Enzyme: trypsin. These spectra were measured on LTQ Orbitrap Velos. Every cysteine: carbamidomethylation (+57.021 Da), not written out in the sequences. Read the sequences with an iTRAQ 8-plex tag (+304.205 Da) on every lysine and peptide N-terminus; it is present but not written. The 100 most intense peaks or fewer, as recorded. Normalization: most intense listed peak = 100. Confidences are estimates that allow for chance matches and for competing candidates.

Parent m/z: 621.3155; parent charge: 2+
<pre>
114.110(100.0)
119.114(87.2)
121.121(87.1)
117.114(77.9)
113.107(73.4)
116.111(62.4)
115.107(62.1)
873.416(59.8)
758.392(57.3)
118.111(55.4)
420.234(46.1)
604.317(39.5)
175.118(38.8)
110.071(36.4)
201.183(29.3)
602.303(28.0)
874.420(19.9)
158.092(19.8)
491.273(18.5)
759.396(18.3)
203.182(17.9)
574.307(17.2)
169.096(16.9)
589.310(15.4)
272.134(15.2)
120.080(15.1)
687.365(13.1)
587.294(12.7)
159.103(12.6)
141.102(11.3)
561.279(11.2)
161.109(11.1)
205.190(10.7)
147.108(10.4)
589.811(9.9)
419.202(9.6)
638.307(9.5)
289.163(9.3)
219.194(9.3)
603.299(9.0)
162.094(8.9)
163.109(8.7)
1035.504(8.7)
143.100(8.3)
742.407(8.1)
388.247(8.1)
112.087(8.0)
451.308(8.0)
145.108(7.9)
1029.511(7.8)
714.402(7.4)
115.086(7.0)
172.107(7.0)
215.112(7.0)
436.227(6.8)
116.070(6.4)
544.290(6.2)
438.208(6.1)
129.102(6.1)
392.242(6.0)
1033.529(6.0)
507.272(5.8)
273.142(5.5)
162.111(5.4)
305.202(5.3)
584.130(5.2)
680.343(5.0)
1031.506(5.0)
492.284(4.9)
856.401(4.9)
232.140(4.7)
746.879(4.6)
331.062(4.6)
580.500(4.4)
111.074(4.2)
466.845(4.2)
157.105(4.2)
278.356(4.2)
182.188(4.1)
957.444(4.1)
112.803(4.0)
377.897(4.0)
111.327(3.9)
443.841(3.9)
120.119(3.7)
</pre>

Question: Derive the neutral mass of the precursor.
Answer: In daltons, 1240.616, from (m/z − 1.00728) × 2.

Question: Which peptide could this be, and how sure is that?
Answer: N(deam)AM(ox)PAFGGR
Reliability: high

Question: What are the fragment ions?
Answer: 114.110 [tag reporter], 119.114 [tag reporter], 121.121 [tag reporter], 117.114 [tag reporter], 113.107 [tag reporter], 116.111 [tag reporter], 115.107 [tag reporter], 758.392 [y8-CH4SO], 118.111 [tag reporter], 420.234 [b1], 604.317 [y6], 175.118 [y1], 158.092 [y1-NH3], 491.273 [b2], 759.396 [y8-CH4SO iso1], 574.307 [b3-CH4SO], 589.310 [p-CH4SO(2+)], 272.134 [y3-NH3], 587.294 [y6-NH3], 589.811 [p-CH4SO(2+) iso1], 419.202 [y4-NH3], 638.307 [b3], 289.163 [y3], 112.087 [immonium R-NH3], 215.112 [y2-NH3], 436.227 [y4], 392.242 [a1], 507.272 [y5], 232.140 [y2], 120.119 [tag reporter]

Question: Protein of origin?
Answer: Cytochrome c-553 (pet J, Q8GTB5), residues 103 to 111; it is shared, with other genes numbering 1.